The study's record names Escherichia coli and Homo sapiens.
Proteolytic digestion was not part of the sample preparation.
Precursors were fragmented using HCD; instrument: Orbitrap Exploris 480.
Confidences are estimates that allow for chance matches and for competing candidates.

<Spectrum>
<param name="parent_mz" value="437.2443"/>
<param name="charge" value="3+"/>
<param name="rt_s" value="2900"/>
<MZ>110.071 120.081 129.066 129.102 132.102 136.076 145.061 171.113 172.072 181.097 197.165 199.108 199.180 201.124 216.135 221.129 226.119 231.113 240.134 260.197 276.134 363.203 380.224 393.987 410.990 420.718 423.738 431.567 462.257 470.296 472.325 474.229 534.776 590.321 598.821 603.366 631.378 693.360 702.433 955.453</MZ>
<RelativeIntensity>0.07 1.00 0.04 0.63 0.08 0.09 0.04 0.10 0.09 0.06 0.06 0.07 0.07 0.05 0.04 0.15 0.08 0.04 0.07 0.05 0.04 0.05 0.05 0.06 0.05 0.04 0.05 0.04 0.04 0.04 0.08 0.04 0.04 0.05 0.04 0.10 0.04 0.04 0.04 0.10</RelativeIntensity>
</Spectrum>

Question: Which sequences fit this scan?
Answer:
  KLLDFCKSKDI [near certain, 99%]

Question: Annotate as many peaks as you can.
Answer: 120.081 -> Imm-F, 955.453 -> y8, 132.102 -> y1, 534.776 -> y9^2+, 693.360 -> y6, 431.567 -> parent-17^3+, 462.257 -> y4, 420.718 -> y7^2+, 470.296 -> b4

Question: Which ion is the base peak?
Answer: m/z 120.081 is assigned as Imm-F, that is, the immonium ion of phenylalanine.

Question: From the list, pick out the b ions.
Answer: b4.

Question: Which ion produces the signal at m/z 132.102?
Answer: m/z 132.102 = y1; the last residue (I), charge 1+.

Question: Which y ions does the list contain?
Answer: y1, y4, y6, y7, y8 and y9.